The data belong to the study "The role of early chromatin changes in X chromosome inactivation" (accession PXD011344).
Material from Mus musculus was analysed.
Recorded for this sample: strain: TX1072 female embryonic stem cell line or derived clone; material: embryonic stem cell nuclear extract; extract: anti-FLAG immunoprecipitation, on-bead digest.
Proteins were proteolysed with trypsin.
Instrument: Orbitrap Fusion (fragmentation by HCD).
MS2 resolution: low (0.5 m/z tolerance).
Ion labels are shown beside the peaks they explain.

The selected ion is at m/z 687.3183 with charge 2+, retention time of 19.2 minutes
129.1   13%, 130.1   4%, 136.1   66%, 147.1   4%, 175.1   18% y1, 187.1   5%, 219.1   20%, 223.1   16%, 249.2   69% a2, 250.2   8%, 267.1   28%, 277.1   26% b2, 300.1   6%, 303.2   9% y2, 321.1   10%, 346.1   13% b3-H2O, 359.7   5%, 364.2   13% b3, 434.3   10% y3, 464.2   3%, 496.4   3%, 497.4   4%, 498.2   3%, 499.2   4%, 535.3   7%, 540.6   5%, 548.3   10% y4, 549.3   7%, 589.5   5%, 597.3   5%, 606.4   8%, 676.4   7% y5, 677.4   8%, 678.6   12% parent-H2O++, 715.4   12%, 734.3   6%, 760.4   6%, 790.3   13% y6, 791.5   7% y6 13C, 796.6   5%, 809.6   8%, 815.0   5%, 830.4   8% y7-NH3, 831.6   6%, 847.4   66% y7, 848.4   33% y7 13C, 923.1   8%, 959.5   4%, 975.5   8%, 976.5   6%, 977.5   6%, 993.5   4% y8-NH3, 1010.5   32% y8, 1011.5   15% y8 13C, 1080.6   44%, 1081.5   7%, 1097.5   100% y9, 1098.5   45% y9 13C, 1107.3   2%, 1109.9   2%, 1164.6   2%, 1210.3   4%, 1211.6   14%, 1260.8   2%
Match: YLSYGNQNMQR
Estimated confidence: 99%
PTMs: none | Chemical formula: C58H88N18O19S | Calculated mass: 1372.6194 Da | Precursor error: +1.9 ppm | Share of listed intensity explained: 56% | Cleavages seen: 9 of 10 | Precursor neutral mass: 1372.622 Da | Order not shown by the fragments: Y1-L2